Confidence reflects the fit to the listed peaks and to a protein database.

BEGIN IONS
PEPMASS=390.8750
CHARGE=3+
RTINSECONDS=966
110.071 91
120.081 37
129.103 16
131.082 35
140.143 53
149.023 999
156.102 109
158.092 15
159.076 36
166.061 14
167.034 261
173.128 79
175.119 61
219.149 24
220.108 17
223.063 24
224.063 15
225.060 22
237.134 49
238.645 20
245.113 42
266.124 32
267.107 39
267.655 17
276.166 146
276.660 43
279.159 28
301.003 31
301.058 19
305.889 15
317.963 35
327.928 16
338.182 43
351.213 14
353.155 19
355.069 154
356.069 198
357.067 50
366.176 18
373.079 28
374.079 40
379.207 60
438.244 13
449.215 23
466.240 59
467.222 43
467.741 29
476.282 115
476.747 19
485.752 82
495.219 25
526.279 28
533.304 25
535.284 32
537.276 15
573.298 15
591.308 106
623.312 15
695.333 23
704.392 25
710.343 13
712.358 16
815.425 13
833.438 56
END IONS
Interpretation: TVHELDK[Lactyl]TR [0.90]
Molecular formula: C49H83N15O18
Calculated monoisotopic mass: 1169.6041 Da
Error: -0.8 ppm
Explained intensity: 28%
Cleavages seen: 8 of 8
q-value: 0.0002
Identified fragments:
- 175.119: y1
- 276.166: y2
- 476.282: y3
- 238.645: y3(2+)
- 591.308: y4
- 704.392: y5
- 833.438: y6
- 485.752: y7(2+)
- 535.284: y8(2+)
- 338.182: b3
- 467.222: b4
- 695.333: b6
- 158.092: y1-17
- 573.298: y4-18
- 815.425: y6-18
- 476.747: y7-18(2+)
- 526.279: y8-18(2+)
- 449.215: b4-18
- 173.128: a2
- 366.176: int VHE
- 495.219: int HELD
- 110.071: immonium H

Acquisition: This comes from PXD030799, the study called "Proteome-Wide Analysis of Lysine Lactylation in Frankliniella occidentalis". Origin (species): Frankliniella sp. BIOUG14947-G11. The sample: material: whole insect; extract: anti-lactyllysine immunoaffinity enrichment. The protease used was trypsin. Setup: Q Exactive HF, HCD.